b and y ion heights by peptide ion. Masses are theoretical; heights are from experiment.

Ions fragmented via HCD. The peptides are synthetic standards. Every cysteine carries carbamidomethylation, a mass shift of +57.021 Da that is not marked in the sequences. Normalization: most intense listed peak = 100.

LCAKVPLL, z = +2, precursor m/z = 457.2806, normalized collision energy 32
132.102	63	y1
245.186	20	y2
274.122	40	b2
335.191	41	b6^2+
342.239	100	y3
345.159	14	b3
391.733	2	b7^2+
400.739	3	y7^2+
441.307	15	y4
473.254	14	b4
569.402	5	y5
572.323	56	b5
669.375	30	b6
782.459	20	b7
800.470	16	y7

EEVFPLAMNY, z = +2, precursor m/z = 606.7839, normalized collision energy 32
182.081	91	y1
259.092	100	b2
296.124	92	y2
358.161	79	b3
427.165	13	y3
505.229	26	b4
602.282	17	b5
708.339	61	y6
715.366	26	b6
786.403	47	b7
855.407	10	y7
917.444	14	b8

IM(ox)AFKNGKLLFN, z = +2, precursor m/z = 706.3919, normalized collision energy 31
133.061	73	y1
261.127	98	b2
280.129	100	y2
332.164	76	b3
393.213	13	y3
453.747	18	b8^2+
467.279	8	y8^2+
479.232	23	b4
506.297	6	y4
510.289	44	b9^2+
566.831	52	b10^2+
576.332	26	y10^2+
649.850	48	y11^2+
691.414	18	y6
721.370	15	b6
805.457	23	y7
906.487	24	b8
933.552	40	y8
1080.620	26	y9
1132.655	24	b10
1151.657	53	y10

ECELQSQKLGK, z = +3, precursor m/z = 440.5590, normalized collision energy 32
147.113	39	y1
204.134	80	y2
223.160	4	y4^2+
287.190	3	y5^2+
290.081	33	b2
317.218	58	y3
330.706	42	y6^2+
394.735	29	y7^2+
419.123	10	b3
445.313	44	y4
451.277	43	y8^2+
515.798	23	y9^2+
532.207	4	b4
573.372	18	y5
595.814	9	y10^2+
660.404	100	y6
788.462	25	y7
901.547	5	y8